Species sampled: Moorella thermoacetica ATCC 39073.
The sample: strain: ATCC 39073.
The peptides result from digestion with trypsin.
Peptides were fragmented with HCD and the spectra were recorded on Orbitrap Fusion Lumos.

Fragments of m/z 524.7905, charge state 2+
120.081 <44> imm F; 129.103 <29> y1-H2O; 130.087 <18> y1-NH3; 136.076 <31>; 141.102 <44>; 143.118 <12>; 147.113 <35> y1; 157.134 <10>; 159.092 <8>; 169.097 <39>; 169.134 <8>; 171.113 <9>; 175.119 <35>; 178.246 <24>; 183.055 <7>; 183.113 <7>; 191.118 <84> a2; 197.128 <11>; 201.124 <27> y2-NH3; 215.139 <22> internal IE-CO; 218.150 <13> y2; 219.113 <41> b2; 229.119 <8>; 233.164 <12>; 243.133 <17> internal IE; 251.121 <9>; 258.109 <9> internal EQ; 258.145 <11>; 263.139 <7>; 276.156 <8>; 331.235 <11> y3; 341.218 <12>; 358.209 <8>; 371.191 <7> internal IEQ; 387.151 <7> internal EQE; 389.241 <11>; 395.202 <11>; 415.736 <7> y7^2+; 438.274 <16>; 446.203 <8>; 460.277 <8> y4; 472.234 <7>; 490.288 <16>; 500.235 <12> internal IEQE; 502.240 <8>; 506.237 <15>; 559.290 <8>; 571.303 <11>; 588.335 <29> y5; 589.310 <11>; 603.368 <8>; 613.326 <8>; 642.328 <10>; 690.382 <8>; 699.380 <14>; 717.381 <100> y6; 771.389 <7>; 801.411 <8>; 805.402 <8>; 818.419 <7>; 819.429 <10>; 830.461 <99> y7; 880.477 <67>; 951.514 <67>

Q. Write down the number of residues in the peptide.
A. The peptide is 9 residues long.

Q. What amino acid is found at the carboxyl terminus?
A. K (lysine).

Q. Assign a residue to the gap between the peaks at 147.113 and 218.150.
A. Gap 71.037: alanine (A), residue mass 71.037.

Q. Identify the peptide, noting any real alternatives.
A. AFIEQEIAK, 0.99